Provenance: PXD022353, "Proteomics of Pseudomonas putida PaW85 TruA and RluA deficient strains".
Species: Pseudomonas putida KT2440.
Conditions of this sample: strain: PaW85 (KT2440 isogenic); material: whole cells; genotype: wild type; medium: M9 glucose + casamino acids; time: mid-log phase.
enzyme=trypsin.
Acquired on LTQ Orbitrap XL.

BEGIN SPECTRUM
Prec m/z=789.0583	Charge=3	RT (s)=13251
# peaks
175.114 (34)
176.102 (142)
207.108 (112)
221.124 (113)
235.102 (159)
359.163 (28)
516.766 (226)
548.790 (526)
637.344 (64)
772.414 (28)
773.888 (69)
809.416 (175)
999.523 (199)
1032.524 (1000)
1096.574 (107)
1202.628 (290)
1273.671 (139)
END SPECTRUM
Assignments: 772.414 y6; 1032.524 y8; 516.766 y8^2; 1202.628 y10; 1273.671 y11; 637.344 y11^2; 773.888 y13^2; 809.416 y14^2
Best match: FTQEEIASWAGLPYHELAFR, 90%
Modified residues: none | Formula: C111H157N27O31 | Precursor mass error: -0.3 ppm | Backbone bonds with an ion: 6 of 19 | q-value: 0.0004 | From protein: Threonine synthase (thrC, Q88MU7) | Neutral mass: 2364.153 Da | Order not fixed by the main ion series: F1-I6, S8-W9, G11-L12, P13-Y14, H15-R20